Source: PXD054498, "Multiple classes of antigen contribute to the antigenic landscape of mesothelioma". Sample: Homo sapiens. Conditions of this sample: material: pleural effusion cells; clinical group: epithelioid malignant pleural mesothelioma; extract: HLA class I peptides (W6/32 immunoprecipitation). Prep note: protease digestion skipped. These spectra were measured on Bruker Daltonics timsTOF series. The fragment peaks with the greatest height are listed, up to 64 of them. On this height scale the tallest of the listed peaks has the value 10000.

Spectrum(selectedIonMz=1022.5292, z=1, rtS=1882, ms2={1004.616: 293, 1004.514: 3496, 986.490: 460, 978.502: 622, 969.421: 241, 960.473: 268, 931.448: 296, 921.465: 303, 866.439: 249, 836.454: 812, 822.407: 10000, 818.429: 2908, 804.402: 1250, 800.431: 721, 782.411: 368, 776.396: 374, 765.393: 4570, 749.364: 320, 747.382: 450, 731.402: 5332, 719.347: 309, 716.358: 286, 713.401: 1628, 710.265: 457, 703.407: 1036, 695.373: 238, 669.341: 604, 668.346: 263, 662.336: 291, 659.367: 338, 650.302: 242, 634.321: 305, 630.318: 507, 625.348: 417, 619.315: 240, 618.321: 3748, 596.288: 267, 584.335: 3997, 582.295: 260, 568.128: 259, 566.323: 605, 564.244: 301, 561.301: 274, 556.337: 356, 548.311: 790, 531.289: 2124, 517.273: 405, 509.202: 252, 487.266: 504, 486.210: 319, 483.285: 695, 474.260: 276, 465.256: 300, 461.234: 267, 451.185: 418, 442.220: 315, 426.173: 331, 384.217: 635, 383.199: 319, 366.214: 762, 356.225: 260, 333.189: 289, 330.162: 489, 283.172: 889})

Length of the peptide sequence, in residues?
Number of residues: 9.

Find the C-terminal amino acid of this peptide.
Tryptophan, symbol W.

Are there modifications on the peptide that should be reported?
No, none to report.

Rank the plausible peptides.
TVGPKTFSW
How sure: 0.99

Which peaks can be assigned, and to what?
668.35 -> y_5, 765.39 -> y_6, 822.41 -> y_7, 921.47 -> y_8, 483.29 -> b_5, 584.34 -> b_6, 731.40 -> b_7, 818.43 -> b_8, 650.30 -> y_5-H2O, 747.38 -> y_6-H2O, 804.40 -> y_7-H2O, 566.32 -> b_6-H2O, 713.40 -> b_7-H2O, 800.43 -> b_8-H2O, 556.34 -> a_6, 703.41 -> a_7, 1004.51 -> p-H2O, 283.17 -> int(GPK), 384.22 -> int(GPKT), 474.26 -> int(PKTF), 561.30 -> int(PKTFS)

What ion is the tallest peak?
m/z 822.407 is labelled y_7, which refers to the last 7 residues (GPKTFSW), charge 1+.

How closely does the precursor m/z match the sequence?
We calculate m/z 1022.5306, so the error is -1.3 ppm.

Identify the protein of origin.
Fanconi anemia core complex-associated protein 20 (FAAP20, Q6NZ36), residues 79 to 87.